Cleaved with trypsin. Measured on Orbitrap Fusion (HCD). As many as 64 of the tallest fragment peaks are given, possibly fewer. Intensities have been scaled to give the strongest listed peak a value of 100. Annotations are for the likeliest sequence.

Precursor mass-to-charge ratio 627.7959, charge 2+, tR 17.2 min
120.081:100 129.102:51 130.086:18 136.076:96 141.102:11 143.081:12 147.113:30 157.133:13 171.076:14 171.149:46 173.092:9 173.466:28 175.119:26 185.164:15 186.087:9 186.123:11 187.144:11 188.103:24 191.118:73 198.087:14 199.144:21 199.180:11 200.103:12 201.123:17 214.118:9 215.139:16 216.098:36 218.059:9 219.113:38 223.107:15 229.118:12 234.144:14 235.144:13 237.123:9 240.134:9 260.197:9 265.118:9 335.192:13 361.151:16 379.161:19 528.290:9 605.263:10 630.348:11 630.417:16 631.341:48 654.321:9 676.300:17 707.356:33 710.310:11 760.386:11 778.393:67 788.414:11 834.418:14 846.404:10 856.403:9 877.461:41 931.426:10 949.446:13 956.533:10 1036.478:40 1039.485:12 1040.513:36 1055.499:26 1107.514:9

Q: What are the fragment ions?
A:
147.113 → y(1) +K
234.144 → y(2) +S
834.418 → y(7)
949.446 → y(8) +D
1036.478 → y(9) +S
1107.514 → y(10) +A
219.113 → b(2) +FA
129.102 → y(1)-H2O
130.086 → y(1)-NH3
191.118 → a(2)
120.081 → immonium F

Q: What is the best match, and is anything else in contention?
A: FASDTEQELSK
Estimated probability: 99%